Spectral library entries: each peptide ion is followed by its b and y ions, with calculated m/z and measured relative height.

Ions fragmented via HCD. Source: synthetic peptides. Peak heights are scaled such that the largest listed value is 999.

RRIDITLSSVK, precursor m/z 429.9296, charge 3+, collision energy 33
147.113 <999> <y1>
157.108 <60> <b2++>
246.181 <110> <y2>
271.164 <879> <b4++>
327.706 <60> <b5++>
333.213 <30> <y3>
374.234 <70> <y7++>
378.230 <320> <b6++>
420.245 <90> <y4>
434.772 <330> <b7++>
478.288 <729> <b8++>
488.290 <30> <y9++>
521.804 <889> <b9++>
533.329 <70> <y5>
541.320 <70> <b4>
571.338 <90> <b10++>
634.377 <70> <y6>
747.461 <90> <y7>

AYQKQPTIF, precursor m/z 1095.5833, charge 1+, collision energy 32
235.108 <160> <b2>
279.170 <40> <y2>
363.166 <400> <b3>
477.271 <150> <y4>
491.261 <170> <b4>
605.329 <70> <y5>
619.320 <999> <b5>
716.373 <40> <b6>
733.424 <70> <y6>
817.420 <40> <b7>
861.483 <20> <y7>
930.504 <90> <b8>

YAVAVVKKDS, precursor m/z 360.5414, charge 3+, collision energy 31
106.050 <158> <y1>
221.077 <53> <y2>
235.108 <315> <b2>
288.671 <105> <y5++>
334.176 <158> <b3>
338.205 <315> <y6++>
349.172 <683> <y3>
373.724 <999> <y7++>
405.213 <53> <b4>
423.258 <368> <y8++>
458.777 <315> <y9++>
477.267 <841> <y4>
576.335 <946> <y5>
675.404 <473> <y6>
746.441 <894> <y7>